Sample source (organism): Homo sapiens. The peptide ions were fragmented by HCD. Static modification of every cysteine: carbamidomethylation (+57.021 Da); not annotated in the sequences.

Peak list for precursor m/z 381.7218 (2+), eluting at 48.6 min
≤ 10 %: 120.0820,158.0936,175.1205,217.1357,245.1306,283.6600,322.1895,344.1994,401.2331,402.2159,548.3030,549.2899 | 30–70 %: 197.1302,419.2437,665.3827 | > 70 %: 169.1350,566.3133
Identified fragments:
| m/z | ion |
|---|---|
| 175.1205 | y1+ +R |
| 322.1895 | y2+ +F |
| 419.2437 | y3+ +P |
| 566.3133 | y4+ +F |
| 283.6600 | y4++ |
| 665.3827 | y5+ +V |
| 197.1302 | b2+ +PV |
| 344.1994 | b3+ +F |
| 158.0936 | y1-NH3+ |
| 401.2331 | y3-H2O+ |
| 402.2159 | y3-NH3+ |
| 548.3030 | y4-H2O+ |
| 549.2899 | y4-NH3+ |
| 169.1350 | a2+ |
| 217.1357 | internal FP-CO |
| 245.1306 | internal FP |
| 120.0820 | Imm-F |
Proposed peptides:
1. PVFPFR	99%
Calculated mass: 761.4224 Da
Intensity explained: 100%
Precursor neutral mass: 761.429 Da